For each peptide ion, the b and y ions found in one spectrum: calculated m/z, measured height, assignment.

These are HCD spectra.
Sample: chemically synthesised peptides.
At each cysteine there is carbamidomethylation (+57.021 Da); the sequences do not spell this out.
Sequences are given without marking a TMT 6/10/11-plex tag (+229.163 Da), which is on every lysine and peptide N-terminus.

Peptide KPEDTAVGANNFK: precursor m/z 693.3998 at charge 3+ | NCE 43
294.218	11	b1^2
376.276	58	y1
407.265	12	b3^2
464.779	100	b4^2
515.303	35	b5^2
523.344	19	y2
550.821	30	b6^2
587.428	24	b1
600.355	8	b7^2
628.866	11	b8^2
637.387	9	y3
664.385	2	b9^2
721.406	1	b10^2
751.430	7	y4
813.523	2	b3
822.467	3	y5
879.489	9	y6
928.550	10	b4
978.557	3	y7
1029.598	3	b5
1100.635	4	b6

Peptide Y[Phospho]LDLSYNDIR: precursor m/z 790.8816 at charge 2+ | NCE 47
175.119	66	y1
288.203	100	y2
403.230	3	y3
473.200	24	b1
517.273	1	y4
586.284	5	b2
680.336	1	y5
701.311	36	b3
814.395	5	b4
880.452	4	y7
901.427	1	b5

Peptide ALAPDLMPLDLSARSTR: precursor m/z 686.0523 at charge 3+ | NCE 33
175.119	24	y1
301.207	31	b1
395.730	99	y7^2
414.291	26	b2
453.244	4	y8^2
485.328	61	b3
558.312	42	y10^2
623.832	7	y11^2
680.374	100	y12^2
697.408	94	b5
786.414	31	y14^2
790.453	17	y7
810.492	55	b6
821.933	16	y15^2
878.475	26	y16^2
941.533	46	b7
1115.617	19	y10
1266.697	11	b10

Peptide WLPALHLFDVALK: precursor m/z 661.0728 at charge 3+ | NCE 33
376.276	22	y1
416.250	2	b1
461.284	1	y6^2
474.287	100	b6^2
489.360	23	y2
529.334	8	b2
530.829	41	b7^2
560.397	33	y3
586.355	8	y8^2
604.363	10	b8^2
659.465	18	y4
661.877	48	b9^2
697.423	15	b4
711.411	11	b10^2
726.942	1	y11^2
746.929	9	b11^2
774.492	18	y5
803.471	2	b12^2
810.508	33	b5
921.561	23	y6
947.566	2	b6
1034.645	8	y7

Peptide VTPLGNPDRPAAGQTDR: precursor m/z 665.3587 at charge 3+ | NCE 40
175.119	100	y1
290.146	4	y2
324.159	2	y6^2
329.239	46	b1
391.194	4	y3
408.204	5	y8^2
430.286	65	b2
486.254	39	y9^2
519.252	2	y4
576.274	11	y5
590.338	10	b9^2
592.294	7	y11^2
640.423	13	b4
647.311	14	y6
649.316	2	y12^2
674.383	2	b11^2
677.827	4	y13^2
697.445	23	b5
709.901	3	b12^2
718.348	12	y7
738.412	6	b13^2
782.895	18	y15^2
802.441	4	b14^2
811.488	18	b6
815.401	64	y8
833.419	11	y16^2
910.479	11	b16^2
1023.567	5	b8

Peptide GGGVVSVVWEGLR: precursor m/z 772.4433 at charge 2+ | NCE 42
175.119	88	y1
287.192	17	b1
288.203	6	y2
344.213	11	b2
345.224	89	y3
401.235	38	b3
474.267	12	y4
500.303	69	b4
599.371	58	b5
629.351	3	y12^2
660.346	16	y5
686.403	100	b6
759.415	14	y6
785.472	76	b7
858.483	10	y7
884.540	64	b8
945.515	20	y8
1044.584	18	y9
1070.620	7	b9
1143.652	3	y10
1199.662	7	b10
1200.674	10	y11
1256.684	4	b11
1257.695	12	y12

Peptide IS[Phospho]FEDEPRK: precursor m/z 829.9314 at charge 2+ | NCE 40
343.254	25	b1
376.276	48	y1
379.740	5	y4^2
437.253	2	y5^2
575.309	3	y7^2
629.430	100	y3
758.472	31	y4
873.499	6	y5
1002.542	3	y6
1149.610	6	y7

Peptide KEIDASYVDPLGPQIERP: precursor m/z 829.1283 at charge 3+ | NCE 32
116.071	1	y1
272.172	6	y2
294.218	3	b1^2
358.739	7	b2^2
370.208	3	y6^2
415.281	4	b3^2
472.794	45	b4^2
503.788	11	y9^2
508.313	10	b5^2
551.829	27	b6^2
561.301	1	y10^2
587.428	3	b1
633.361	32	b7^2
682.895	21	b8^2
739.410	11	y6
740.408	100	b9^2
788.935	4	b10^2
796.431	24	y7
845.477	6	b11^2
873.988	4	b12^2
909.515	7	y8
944.582	4	b4
1006.568	59	y9
1102.651	3	b6
1121.595	14	y10
1220.663	3	y11
1265.714	3	b7
1364.783	3	b8
1383.727	1	y12
1479.810	4	b9
1541.796	3	y14

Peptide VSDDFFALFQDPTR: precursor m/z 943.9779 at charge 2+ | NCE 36
175.119	12	y1
329.239	14	b1
373.219	100	y3
416.271	4	b2
488.246	2	y4
531.298	14	b3
616.305	1	y5
646.325	22	b4
763.373	3	y6
793.393	8	b5
876.457	2	y7
940.461	8	b6
947.495	2	y8
1011.498	12	b7
1094.563	2	y9
1124.583	7	b8
1241.631	6	y10
1271.651	2	b9
1356.658	3	y11
1514.736	4	b11
1558.717	2	y13

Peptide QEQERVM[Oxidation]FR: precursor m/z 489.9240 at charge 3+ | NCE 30
120.081	13	imm F
175.119	53	y1
322.187	27	y2
358.229	33	b1
362.700	27	y5^2
450.740	60	b5^2
487.271	100	b2
491.250	40	y7^2
500.275	20	b6^2
568.291	27	y4
573.792	53	b7^2
615.330	80	b3
647.327	33	b8^2
744.373	27	b4

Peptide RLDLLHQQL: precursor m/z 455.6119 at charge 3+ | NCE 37
132.102	13	y1
193.639	5	b1^2
260.160	3	y2
307.695	97	b3^2
364.237	48	b4^2
386.271	3	b1
420.779	90	b5^2
489.308	100	b6^2
499.355	1	b2
525.278	1	y4
553.338	23	b7^2
614.382	23	b3
617.367	1	b8^2
727.466	23	b4
840.550	40	b5
977.609	5	b6

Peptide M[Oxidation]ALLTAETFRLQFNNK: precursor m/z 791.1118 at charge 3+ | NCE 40
376.276	100	y1
377.206	16	b1
448.243	12	b2
490.319	31	y2
561.327	17	b3
574.841	8	y7^2
604.362	44	y3
648.375	14	y8^2
674.411	9	b4
690.381	6	b10^2
698.899	31	y9^2
751.430	49	y4
763.420	12	y10^2
775.459	10	b5
798.938	23	y11^2
846.496	8	b6
849.462	16	y12^2
879.489	34	y5
884.487	5	b13^2
906.004	20	y13^2
962.546	21	y14^2
975.538	30	b7
992.573	30	y6
998.065	49	y15^2
1076.586	96	b8
1379.755	6	b10
1596.870	7	y11
1697.917	8	y12
1767.967	5	b13
1996.052	8	b15

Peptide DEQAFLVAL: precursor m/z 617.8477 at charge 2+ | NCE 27
132.102	10	y1
203.139	36	y2
302.207	8	y3
415.292	2	y4
602.298	5	b3
673.335	51	b4
820.404	96	b5
933.488	100	b6
1032.556	22	b7
1103.593	3	b8